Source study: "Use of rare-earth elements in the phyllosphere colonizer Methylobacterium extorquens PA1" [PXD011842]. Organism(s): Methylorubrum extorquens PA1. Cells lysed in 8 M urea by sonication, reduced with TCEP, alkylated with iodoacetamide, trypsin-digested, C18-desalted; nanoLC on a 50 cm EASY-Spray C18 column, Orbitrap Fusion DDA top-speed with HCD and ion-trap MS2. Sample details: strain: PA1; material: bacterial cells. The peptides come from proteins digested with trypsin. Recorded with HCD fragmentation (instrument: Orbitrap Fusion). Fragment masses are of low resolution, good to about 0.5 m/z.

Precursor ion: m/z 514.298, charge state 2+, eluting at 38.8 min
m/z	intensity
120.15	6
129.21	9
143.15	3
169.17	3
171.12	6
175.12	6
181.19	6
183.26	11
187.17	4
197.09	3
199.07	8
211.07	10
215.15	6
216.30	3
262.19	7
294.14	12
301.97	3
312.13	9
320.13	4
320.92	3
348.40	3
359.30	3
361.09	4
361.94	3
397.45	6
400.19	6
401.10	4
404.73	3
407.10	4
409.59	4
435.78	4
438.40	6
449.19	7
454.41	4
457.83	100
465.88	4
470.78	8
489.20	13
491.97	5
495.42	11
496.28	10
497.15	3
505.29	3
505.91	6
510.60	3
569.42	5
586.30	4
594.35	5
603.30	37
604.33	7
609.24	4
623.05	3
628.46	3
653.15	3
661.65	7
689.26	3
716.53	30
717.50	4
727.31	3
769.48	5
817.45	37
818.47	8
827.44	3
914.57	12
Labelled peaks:
y1 175.12
y2 262.19
y3 361.09
y4 489.20
y5 603.30
y6 716.53
y7 817.45
y8 914.57
y8++ 457.83
b2 211.07
b3 312.13
y5-NH3 586.30
b3-H2O 294.14
a2 183.26
y5 isotope 604.33
y6 isotope 717.50
y7 isotope 818.47
Rank 1: LPTINQVSR, high
Formula: C44H78N14O14
Species: Methylorubrum extorquens
Order not fixed by the main ion series: none